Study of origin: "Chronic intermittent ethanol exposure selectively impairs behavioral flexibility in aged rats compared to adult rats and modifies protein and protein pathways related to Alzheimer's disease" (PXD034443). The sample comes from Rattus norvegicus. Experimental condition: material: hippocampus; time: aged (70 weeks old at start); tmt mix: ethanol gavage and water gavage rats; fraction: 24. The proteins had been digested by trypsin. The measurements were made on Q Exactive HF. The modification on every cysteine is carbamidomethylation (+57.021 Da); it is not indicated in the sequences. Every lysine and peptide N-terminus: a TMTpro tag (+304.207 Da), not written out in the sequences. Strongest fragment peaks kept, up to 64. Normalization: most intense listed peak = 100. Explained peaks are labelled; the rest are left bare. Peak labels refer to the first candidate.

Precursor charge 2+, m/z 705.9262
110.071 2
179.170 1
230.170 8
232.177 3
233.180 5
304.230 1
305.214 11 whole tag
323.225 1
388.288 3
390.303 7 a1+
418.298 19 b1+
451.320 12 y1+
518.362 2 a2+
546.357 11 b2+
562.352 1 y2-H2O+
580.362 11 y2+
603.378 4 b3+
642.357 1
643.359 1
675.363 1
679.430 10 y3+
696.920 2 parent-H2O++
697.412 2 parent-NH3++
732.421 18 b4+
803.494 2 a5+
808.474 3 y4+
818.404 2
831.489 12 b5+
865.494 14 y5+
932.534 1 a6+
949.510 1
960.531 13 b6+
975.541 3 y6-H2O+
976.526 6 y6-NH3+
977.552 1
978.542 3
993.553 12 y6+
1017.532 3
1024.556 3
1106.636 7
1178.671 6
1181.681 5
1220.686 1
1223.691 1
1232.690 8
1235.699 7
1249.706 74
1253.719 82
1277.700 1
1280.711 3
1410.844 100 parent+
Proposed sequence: LQGEVEK
Confidence in the match: 0.99
Modifications: only the fixed ones | Share of listed intensity explained: 54% | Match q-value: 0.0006 | Observed mass: 1409.838 Da | Residues whose order the peaks leave open: none